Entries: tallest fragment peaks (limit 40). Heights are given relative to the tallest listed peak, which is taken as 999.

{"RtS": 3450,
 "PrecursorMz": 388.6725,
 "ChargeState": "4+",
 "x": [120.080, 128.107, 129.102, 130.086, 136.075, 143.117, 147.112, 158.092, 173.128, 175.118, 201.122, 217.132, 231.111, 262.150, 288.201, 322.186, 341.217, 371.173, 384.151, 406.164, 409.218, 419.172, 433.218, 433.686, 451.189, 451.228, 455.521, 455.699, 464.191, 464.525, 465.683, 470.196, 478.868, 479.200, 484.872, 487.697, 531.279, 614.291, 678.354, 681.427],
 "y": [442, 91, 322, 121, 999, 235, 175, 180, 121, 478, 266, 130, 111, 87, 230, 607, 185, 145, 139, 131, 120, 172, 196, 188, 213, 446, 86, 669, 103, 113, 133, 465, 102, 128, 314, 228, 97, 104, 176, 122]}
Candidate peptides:
- VTGLQEGNTYEFR with a calcium ion in place of two protons (+37.947 Da) (unlocalised): 0.40
Observed mass: 1550.661 Da
Ions assigned: 136.075 is immonium Y; 322.186 is y2; 175.118 is y1; 451.228 is y3; 120.080 is immonium F; 201.122 is b2; 433.218 is y3-H2O; 158.092 is y1-NH3; 173.128 is a2; 614.291 is y4

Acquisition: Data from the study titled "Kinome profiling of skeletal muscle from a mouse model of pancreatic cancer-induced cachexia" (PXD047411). The biological source of the sample is Mus musculus. Proteolysis: trypsin. Recorded with HCD fragmentation (instrument: Q Exactive HF).